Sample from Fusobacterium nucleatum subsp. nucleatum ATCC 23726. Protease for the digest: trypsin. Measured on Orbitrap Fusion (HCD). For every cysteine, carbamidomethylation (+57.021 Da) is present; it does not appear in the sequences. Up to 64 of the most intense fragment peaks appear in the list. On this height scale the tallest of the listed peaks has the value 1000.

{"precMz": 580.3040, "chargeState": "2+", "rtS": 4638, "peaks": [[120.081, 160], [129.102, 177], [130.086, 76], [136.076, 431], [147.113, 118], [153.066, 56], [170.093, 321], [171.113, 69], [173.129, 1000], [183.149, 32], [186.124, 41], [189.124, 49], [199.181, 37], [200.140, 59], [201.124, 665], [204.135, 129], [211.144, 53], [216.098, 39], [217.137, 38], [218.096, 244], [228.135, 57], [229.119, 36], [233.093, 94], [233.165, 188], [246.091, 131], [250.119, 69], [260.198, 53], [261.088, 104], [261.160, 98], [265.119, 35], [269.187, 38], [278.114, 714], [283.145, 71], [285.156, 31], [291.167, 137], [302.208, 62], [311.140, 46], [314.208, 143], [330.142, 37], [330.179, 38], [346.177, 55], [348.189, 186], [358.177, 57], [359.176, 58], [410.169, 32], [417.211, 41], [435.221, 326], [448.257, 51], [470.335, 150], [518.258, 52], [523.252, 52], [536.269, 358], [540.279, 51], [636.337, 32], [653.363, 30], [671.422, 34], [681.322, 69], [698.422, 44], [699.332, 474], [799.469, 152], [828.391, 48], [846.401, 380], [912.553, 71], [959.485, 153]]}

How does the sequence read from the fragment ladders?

Precursor record: m/z 580.3040 | charge 2+ | neutral mass 1158.593 Da.

In the y series, reading runs from the C-terminus and begins at water plus a proton (19.018):
y1 147.113: +128.095 = K
y2 204.135: +57.022 = G
y3 291.167: +87.032 = S
y4 348.189: +57.022 = G
y5 435.221: +87.032 = S
y6 536.269: +101.048 = T
y7 699.332: +163.063 = Y
y8 846.401: +147.069 = F
y9 959.485: +113.084 = L/I
MH+ - last y ion: 200.12 = a gap that fits L/I + S, or T + V (order open)

b ladder from the N-terminus, baseline proton = 1.007:
b2 201.124: +200.117 = a gap that fits L/I + S, or T + V (order open)
b3 314.208: +113.084 = L/I

Reading, N- to C-terminus: <gap 200.117>LFYTSGSGK (unresolved stretches are given as masses). Each L may be isoleucine.

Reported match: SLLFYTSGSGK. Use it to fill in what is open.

200.117: SL, 200.116 by calculation
Its calculated mass is 1158.592 Da, and the precursor gives 1158.593.

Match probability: 0.99
Annotated peaks: y1 (147.113) | y2 (204.135) | y3 (291.167) | y4 (348.189) | y5 (435.221) | y6 (536.269) | y7 (699.332) | y8 (846.401) | y9 (959.485) | b2 (201.124) | b3 (314.208) | y1-18 (129.102) | y1-17 (130.086) | y2-18 (186.124) | y4-18 (330.179) | y5-18 (417.211) | y6-18 (518.258) | y7-18 (681.322) | y8-18 (828.391) | a2 (173.129) | internal-LF-28 (233.165) | internal-LF (261.160) | internal-YT (265.119) | internal-FY-28 (283.145) | internal-FY (311.140) | imm F (120.081) | imm Y (136.076)
Further peaks fit a co-eluting peptide: NMITNNPLIK/2 at m/z 579.32, with b2 (246.091) | y2 (260.198) | b3 (359.176) | y4 (470.335) | y6 (698.422) | y7 (799.469) | y8 (912.553)